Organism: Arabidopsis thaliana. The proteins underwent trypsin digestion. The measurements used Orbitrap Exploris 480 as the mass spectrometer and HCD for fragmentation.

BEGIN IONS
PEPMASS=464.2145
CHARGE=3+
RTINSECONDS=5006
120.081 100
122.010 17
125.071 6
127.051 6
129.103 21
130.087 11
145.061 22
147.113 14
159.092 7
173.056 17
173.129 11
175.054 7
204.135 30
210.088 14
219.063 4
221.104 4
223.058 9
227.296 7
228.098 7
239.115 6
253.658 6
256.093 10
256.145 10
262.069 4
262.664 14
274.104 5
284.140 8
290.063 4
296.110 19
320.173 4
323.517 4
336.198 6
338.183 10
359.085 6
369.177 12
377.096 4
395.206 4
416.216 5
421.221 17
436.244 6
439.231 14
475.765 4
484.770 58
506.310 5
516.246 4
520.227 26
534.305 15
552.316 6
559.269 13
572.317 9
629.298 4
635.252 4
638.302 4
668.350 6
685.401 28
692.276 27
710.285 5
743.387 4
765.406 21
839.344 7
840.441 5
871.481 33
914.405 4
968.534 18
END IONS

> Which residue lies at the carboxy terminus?
K, that is, lysine.

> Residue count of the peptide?
12 residues in total.

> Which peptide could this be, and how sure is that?
N(deam)GTC(mmts)PWLRPDGK
How sure: high, 99%

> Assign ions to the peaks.
484.770	y8(2+)
871.481	y7
204.135	y2
685.401	y6
145.061	a2
765.406	internal PWLRPD
129.103	y1-18
968.534	y8
173.056	b2
147.113	y1
559.269	y9(2+)
130.087	y1-17
256.093	b3-18
572.317	y5
159.092	Imm-W
436.244	y7(2+)
274.104	b3
416.216	y4
475.765	y8-18(2+)
629.298	y11-18(2+)
638.302	y11(2+)

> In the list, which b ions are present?
b2 and b3.

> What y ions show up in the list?
y1, y2, y4, y5, y6, y7, y8, y9 and y11.

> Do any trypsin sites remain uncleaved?
No.